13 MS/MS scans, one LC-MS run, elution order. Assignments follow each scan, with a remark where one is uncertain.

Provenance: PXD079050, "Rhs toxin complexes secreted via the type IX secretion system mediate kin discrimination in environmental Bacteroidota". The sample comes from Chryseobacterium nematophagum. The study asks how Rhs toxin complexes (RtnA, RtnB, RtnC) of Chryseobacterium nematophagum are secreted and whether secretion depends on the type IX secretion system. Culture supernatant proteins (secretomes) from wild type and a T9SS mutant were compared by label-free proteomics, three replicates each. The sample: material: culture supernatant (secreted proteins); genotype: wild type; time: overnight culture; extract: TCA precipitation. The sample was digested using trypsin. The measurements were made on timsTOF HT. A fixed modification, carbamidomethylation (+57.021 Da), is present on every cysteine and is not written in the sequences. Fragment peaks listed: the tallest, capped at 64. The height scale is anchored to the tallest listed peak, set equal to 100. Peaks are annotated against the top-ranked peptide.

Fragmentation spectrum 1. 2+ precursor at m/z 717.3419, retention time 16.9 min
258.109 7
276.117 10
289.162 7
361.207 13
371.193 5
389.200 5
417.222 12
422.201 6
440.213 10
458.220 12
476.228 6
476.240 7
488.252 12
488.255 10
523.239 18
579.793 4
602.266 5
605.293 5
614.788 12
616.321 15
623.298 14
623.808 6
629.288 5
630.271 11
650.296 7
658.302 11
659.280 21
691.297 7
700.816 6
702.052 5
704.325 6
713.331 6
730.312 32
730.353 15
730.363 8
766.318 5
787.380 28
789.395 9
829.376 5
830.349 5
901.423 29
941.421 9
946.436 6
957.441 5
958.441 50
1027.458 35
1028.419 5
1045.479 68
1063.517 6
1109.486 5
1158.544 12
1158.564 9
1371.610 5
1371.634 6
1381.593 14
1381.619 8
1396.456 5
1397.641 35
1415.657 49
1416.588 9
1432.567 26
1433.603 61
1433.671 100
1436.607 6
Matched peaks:
289.162  y(2)+ +NR
417.222  y(3)+ +Q
488.255  y(4)+ +A
616.321  y(5)+ +Q
730.363  y(6)+ +N
787.380  y(7)+ +G
901.423  y(8)+ +N
958.441  y(9)+ +G
1045.479  y(10)+ +S
523.239  y(10)++
1158.564  y(11)+ +L
579.793  y(11)++
623.298  y(12)++ +S
276.117  b(3)+ +TSS
389.200  b(4)+ +L
476.240  b(5)+ +S
704.325  b(8)+ +GNG
946.436  b(10)+ +NQ
713.331  y(6)-NH3+
941.421  y(9)-NH3+
1027.458  y(10)-H2O+
614.788  y(12)-NH3++
658.302  y(13)-NH3++
258.109  b(3)-H2O+
371.193  b(4)-H2O+
458.220  b(5)-H2O+
629.288  b(7)-H2O+
630.271  b(7)-NH3+
361.207  a(4)+
1433.671  p+
Peptide call: TSSLSGNGNQAQNR
Chance of being right: 0.99
Also possible: n/a
Modified residues: none; Precursor error: +2.6 ppm; Intensity explained: 56%

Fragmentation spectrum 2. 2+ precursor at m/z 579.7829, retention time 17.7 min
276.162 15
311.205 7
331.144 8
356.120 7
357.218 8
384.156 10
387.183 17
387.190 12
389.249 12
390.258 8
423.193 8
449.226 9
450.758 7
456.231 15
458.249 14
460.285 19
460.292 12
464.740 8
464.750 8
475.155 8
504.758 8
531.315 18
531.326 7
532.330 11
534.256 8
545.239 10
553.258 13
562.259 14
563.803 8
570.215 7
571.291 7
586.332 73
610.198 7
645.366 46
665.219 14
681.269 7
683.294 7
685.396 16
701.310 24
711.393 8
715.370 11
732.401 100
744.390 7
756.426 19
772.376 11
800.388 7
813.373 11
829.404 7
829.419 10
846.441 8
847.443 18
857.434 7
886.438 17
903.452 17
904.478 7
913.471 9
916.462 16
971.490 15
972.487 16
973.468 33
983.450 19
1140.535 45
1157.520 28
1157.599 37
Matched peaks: -
Peptide call: none found

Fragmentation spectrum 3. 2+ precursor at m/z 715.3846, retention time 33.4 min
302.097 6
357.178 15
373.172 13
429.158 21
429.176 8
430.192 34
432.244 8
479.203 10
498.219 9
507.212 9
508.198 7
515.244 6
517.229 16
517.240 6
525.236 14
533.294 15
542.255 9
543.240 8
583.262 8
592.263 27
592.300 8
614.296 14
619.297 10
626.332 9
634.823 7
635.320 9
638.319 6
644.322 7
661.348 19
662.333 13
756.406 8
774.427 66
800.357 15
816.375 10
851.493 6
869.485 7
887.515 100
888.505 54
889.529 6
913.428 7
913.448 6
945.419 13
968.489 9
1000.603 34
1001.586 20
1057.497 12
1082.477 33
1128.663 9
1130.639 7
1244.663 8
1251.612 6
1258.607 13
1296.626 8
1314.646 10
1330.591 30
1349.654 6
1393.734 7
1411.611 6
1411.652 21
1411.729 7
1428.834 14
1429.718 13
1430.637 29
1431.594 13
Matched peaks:
432.244  y(4)+
533.294  y(5)+ +T
661.348  y(6)+ +Q
774.427  y(7)+ +L
887.515  y(8)+ +I
1000.603  y(9)+ +I
1128.663  y(10)+ +Q
302.097  b(3)+ +AN(deam)N(deam)
543.240  b(5)+ +QI
644.322  y(6)-NH3+
525.236  b(5)-H2O+
638.319  b(6)-H2O+
515.244  a(5)+
357.178  int N(deam)QI
Peptide call: AN(deam)N(deam)QIILQTSTPK
Chance of being right: 0.70
Also possible: AN(deam)NQIILQTSTPK with an M+1 precursor (confidence 0.10); ANN(deam)QIILQTSTPK with an M+1 precursor (confidence 0.10)
Deamidation and a 13C precursor both add about 1 Da.

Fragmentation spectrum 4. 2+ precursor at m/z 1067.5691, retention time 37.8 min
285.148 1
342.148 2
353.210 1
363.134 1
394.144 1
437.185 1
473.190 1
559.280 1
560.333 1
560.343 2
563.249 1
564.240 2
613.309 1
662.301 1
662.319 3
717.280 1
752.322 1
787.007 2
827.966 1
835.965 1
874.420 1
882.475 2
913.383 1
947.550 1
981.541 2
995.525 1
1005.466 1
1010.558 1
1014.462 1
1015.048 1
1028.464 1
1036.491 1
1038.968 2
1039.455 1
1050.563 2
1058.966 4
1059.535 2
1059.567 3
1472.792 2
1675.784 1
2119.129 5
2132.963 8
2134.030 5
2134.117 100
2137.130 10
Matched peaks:
560.343  y(5)+
563.249  b(5)+
662.319  b(6)+ +V
2134.117  p+
Peptide call: DYNAVVGNNVSVN(deam)KVTALQK
Chance of being right: 0.15
Also possible: DYNAVVGN(deam)NVSVNKVTALQK (confidence 0.15); DYNAVVGNN(deam)VSVNKVTALQK (confidence 0.15); DYNAVVGNNVSVNKVTALQK with an M+1 precursor (confidence 0.05); another sequence or form (confidence 0.50)

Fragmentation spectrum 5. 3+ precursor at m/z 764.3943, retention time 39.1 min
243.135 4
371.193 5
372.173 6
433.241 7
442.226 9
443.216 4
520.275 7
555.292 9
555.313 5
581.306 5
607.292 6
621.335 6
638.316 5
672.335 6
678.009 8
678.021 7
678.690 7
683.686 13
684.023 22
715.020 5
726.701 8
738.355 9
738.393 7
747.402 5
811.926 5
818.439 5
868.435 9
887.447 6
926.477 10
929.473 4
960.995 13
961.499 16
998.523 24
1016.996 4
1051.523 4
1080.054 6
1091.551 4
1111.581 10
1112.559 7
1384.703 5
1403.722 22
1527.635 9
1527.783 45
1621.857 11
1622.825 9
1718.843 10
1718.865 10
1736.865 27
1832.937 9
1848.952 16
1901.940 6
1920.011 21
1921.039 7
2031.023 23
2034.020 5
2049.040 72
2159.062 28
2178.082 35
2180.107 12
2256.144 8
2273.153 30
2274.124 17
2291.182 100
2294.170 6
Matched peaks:
433.241  y(4)+
520.275  y(5)+ +S
747.402  y(7)+ +NI
818.439  y(8)+ +A
621.335  y(12)++
1622.825  y(15)+ +FAY
1736.865  y(16)+ +N
960.995  y(18)++ +AL
2049.040  y(19)+ +Q
683.686  y(19)+++
2178.082  y(20)+ +E
726.701  y(20)+++
243.135  b(2)+ +IE
371.193  b(3)+ +Q
442.226  b(4)+ +A
555.313  b(5)+ +L
638.316  b(11)++
998.523  y(10)-H2O+
1718.843  y(16)-H2O+
1832.937  y(17)-NH3+
2031.023  y(19)-H2O+
581.306  b(10)-NH3++
2291.182  p+
684.023  y(19)+++ isotope
961.499  y(18)++ isotope
Peptide call: IEQALNFAYKN(-nh3)PTANISASQK
Chance of being right: 0.65
Also possible: IEQALN(-nh3)FAYKNPTANISASQK (confidence 0.05); another sequence or form (confidence 0.30)
The doubt is over which residue is modified.

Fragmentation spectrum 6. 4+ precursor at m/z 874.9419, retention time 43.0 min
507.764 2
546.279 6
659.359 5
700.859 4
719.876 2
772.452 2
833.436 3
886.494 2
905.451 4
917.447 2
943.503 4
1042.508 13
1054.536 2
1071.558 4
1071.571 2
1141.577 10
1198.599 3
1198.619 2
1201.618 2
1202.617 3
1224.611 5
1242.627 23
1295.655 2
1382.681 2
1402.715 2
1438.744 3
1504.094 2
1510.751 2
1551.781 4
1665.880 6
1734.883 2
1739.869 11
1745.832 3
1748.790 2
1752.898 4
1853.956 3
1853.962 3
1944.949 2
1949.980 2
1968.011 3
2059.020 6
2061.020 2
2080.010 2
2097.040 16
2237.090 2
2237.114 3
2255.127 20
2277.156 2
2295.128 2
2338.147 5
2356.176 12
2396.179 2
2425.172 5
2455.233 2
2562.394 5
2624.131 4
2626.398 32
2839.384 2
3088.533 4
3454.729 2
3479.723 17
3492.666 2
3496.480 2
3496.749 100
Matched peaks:
546.279  y(4)+
659.359  y(5)+ +I
772.452  y(6)+ +I
886.494  y(7)+ +N
943.503  y(8)+ +G
1071.571  y(9)+ +Q
1202.617  y(10)+ +M
700.859  y(12)++ +PT
1944.949  y(17)+
2059.020  y(18)+ +N
2255.127  y(20)+ +PV
2356.176  y(21)+ +T
2455.233  y(22)+ +V
905.451  b(8)+
1042.508  b(9)+ +H
1141.577  b(10)+ +V
1242.627  b(11)+ +T
1438.744  b(13)+ +PV
719.876  b(13)++
1665.880  b(15)+ +NL
833.436  b(15)++
1752.898  b(16)+ +S
1853.956  b(17)+ +T
1968.011  b(18)+ +N
2097.040  b(19)+ +Q(deam)
2295.128  b(21)+ +PT
3088.533  b(28)+
1054.536  y(9)-NH3+
2237.114  y(20)-H2O+
2338.147  y(21)-H2O+
1224.611  b(11)-H2O+
1734.883  b(16)-H2O+
1949.980  b(18)-H2O+
2080.010  b(19)-NH3+
2277.156  b(21)-H2O+
3496.749  p+
Peptide call: TGTNDRFIHVTPVNLSTNQ(deam)PTMQGNIIHAYR
Chance of being right: 0.85
Also possible: TGTNDRFIHVTPVNLSTN(deam)QPTMQGNIIHAYR (confidence 0.10)
The doubt is over which residue is modified.
Modified residues: deamidation on Q19; Precursor error: +1.9 ppm; Intensity explained: 70%

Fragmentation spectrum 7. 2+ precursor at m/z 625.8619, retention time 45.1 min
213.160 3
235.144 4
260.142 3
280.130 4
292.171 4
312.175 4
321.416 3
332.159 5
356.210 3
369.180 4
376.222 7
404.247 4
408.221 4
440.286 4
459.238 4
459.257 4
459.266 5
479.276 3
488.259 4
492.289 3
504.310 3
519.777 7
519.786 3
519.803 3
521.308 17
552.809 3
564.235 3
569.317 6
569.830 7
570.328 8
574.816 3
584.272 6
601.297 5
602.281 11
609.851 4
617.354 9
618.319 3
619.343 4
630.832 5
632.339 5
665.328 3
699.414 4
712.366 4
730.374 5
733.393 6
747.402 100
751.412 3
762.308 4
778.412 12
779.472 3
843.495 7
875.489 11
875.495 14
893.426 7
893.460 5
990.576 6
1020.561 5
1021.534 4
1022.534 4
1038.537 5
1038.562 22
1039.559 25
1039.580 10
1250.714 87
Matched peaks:
408.221  y(3)+ +FNK
521.308  y(4)+ +L
747.402  y(6)+ +PE
875.495  y(7)+ +K
1038.562  y(8)+ +Y
519.786  y(8)++
569.317  y(9)++ +V
213.160  b(2)+ +IV
376.222  b(3)+ +Y
504.310  b(4)+ +K
843.495  b(7)+ +PEL
990.576  b(8)+ +F
552.809  b(9)++ +N
632.339  y(5)-H2O+
730.374  y(6)-NH3+
1020.561  y(8)-H2O+
1021.534  y(8)-NH3+
617.354  p-NH3++
1250.714  p+
601.297  int PELFN
1022.534  y(8)-NH3+ isotope
1039.559  y(8)+ isotope
Peptide call: IVYKPELFNK
Chance of being right: 0.99
Also possible: n/a
Modified residues: none; Precursor error: +1.7 ppm; Intensity explained: 63%

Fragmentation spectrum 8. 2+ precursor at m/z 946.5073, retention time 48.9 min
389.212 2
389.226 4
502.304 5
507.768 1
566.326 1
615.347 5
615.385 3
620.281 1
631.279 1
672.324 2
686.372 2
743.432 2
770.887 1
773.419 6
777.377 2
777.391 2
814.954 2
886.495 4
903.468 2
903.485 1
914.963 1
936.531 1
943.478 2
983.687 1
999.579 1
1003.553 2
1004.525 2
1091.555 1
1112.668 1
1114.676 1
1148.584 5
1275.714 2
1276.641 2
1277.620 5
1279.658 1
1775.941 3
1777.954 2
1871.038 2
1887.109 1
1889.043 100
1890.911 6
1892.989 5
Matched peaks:
903.485  y(8)+
1004.525  y(9)+ +T
1091.555  y(10)+ +S
1148.584  y(11)+ +G
1277.620  y(12)+ +Q(deam)
389.212  b(3)+ +FIQ
502.304  b(4)+ +L
615.385  b(5)+ +I
Peptide call: FIQLIQ(deam)GSTGNEITIEK
Chance of being right: 0.55
Also possible: FIQLIQGSTGNEITIEK with an M+1 precursor (confidence 0.35)
Deamidation and a 13C precursor both add about 1 Da.

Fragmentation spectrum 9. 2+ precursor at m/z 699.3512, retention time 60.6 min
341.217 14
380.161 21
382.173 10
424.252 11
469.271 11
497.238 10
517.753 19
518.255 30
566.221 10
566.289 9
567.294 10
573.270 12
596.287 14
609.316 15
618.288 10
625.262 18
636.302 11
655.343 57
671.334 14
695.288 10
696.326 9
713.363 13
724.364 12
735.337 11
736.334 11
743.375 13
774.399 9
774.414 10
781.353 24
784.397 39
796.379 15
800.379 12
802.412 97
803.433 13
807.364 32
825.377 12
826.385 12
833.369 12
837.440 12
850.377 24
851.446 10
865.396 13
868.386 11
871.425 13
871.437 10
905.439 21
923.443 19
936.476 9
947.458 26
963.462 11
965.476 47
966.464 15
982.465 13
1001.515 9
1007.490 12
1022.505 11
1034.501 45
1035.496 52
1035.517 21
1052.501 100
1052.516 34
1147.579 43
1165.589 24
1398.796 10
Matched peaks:
596.287  y(5)+
743.375  y(6)+ +F
341.217  b(4)+
469.271  b(6)+ +GA
655.343  b(8)+ +DA
802.412  b(9)+ +F
965.476  b(10)+ +Y
1052.501  b(11)+ +S
1165.589  b(12)+ +L
796.379  y(7)-H2O+
982.465  y(9)-H2O+
566.289  b(7)-H2O+
784.397  b(9)-H2O+
947.458  b(10)-H2O+
1034.501  b(11)-H2O+
1147.579  b(12)-H2O+
774.414  a(9)+
382.173  int AFY
1035.496  b(11)-H2O+ isotope
Peptide call: ALGVGADAFYSLVD
Chance of being right: 0.99
Also possible: n/a
Modified residues: none; Precursor error: +0.3 ppm; Intensity explained: 50%

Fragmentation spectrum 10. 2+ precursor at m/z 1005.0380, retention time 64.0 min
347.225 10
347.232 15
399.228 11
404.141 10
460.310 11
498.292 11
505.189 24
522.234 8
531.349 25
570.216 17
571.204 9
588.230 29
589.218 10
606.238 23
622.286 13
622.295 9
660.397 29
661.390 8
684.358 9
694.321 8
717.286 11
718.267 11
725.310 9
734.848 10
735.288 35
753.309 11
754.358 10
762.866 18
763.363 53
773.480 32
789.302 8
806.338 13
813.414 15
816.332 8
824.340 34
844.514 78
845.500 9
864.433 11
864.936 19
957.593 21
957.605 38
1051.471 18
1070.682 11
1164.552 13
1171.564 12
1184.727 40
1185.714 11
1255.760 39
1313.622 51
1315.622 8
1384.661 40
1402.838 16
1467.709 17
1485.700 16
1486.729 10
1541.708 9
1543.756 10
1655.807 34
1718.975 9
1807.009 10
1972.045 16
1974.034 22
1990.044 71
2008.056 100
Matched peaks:
347.232  y(3)+ +TVK
460.310  y(4)+ +L
531.349  y(5)+ +A
660.397  y(6)+ +Q(deam)
773.480  y(7)+ +L
844.514  y(8)+ +A
957.593  y(9)+ +I
1070.682  y(10)+ +L
1184.727  y(11)+ +N
1255.760  y(12)+ +A
1402.838  y(13)+ +F
1718.975  y(16)+ +NTT
404.141  b(4)+
505.189  b(5)+ +T
606.238  b(6)+ +T
753.309  b(7)+ +F
824.340  b(8)+ +A
1051.471  b(10)+ +NL
1164.552  b(11)+ +I
588.230  b(6)-H2O+
589.218  b(6)-NH3+
735.288  b(7)-H2O+
806.338  b(8)-H2O+
725.310  a(7)+
2008.056  p+
Peptide call: SDSNTTFANLIALQ(deam)ALTVK with an M+1 precursor
Chance of being right: 0.90
Also possible: n/a
Modified residues: deamidation on Q14; Intensity explained: 49%

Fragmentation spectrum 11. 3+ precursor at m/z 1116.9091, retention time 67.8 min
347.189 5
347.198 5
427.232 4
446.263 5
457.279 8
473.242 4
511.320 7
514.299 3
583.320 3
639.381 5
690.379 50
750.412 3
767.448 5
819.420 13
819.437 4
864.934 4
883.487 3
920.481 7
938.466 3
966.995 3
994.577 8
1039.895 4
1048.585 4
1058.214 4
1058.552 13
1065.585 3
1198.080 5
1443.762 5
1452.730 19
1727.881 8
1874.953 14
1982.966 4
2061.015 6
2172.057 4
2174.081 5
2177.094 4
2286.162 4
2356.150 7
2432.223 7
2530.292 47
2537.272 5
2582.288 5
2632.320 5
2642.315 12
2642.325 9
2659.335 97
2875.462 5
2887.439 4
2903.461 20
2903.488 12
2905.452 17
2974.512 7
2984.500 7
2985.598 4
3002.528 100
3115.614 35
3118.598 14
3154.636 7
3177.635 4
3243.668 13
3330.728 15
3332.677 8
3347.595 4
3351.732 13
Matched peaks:
347.189  y(4)+
446.263  y(5)+ +V
690.379  y(7)+ +PF
819.420  y(8)+ +E
2582.288  y(23)+
511.320  b(5)+
639.381  b(6)+ +Q
767.448  b(7)+ +Q
994.577  b(9)+ +NI
1065.585  b(10)+ +A
1727.881  b(15)+
1874.953  b(16)+ +F
2061.015  b(18)+ +GE
2174.081  b(19)+ +I
2530.292  b(22)+ +KEV
2659.335  b(23)+ +E
2903.461  b(25)+ +PF
3002.528  b(26)+ +V
3115.614  b(27)+ +L
3243.668  b(29)+ +GA
3118.598  y(28)-H2O+
750.412  b(7)-NH3+
1048.585  b(10)-NH3+
2642.315  b(23)-NH3+
2984.500  b(26)-H2O+
3154.636  b(28)-H2O+
2875.462  a(25)+
427.232  int NALQ
457.279  int PFVL
473.242  int VEPF
514.299  int PFVLG
Peptide call: VLNALQQNIANYEQQFGEIKEVEPFVLGAS
Chance of being right: 0.99
Also possible: n/a
Modified residues: none; Precursor error: +0.5 ppm; Intensity explained: 71%

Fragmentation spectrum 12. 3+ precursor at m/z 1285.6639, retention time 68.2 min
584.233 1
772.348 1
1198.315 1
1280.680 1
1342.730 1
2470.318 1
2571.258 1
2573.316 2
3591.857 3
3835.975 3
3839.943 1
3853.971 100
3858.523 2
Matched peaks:
2470.318  y(23)+
1342.730  y(25)++ +VD
772.348  b(7)+
584.233  b(5)-H2O+
Peptide call: TYSYSGLAQTVVDGKN(deam)TLVLDTEYAYIALSDKGVAK
Chance of being right: 0.25
Also possible: TYSYSGLAQTVVDGKNTLVLDTEYAYIALSDKGVAK with an M+1 precursor (confidence 0.15); TYSYSGLAQ(deam)TVVDGKNTLVLDTEYAYIALSDKGVAK (confidence 0.10); another sequence or form (confidence 0.50)

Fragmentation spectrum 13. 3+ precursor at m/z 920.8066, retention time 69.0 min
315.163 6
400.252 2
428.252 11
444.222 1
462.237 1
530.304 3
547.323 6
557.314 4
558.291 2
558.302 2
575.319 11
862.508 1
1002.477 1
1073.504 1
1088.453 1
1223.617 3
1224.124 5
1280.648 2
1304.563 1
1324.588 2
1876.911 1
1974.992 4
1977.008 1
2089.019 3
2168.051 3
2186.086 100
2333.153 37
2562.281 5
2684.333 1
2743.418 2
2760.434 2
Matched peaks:
1088.453  y(9)+
1324.588  y(11)+ +HV
1974.992  y(17)+
2089.019  y(18)+ +N
2186.086  y(19)+ +P
2333.153  y(20)+ +F
1223.617  y(21)++ +L
1280.648  y(22)++ +N
315.163  b(3)+ +SIN
428.252  b(4)+ +L
575.319  b(5)+ +F
2168.051  y(19)-H2O+
557.314  b(5)-H2O+
558.291  b(5)-NH3+
547.323  a(5)+
1224.124  y(21)++ isotope
Peptide call: SINLFPNPVIDILHVTNMTSEDYK
Chance of being right: 0.90
Also possible: n/a
Modified residues: none; Precursor error: +5.1 ppm; Intensity explained: 88%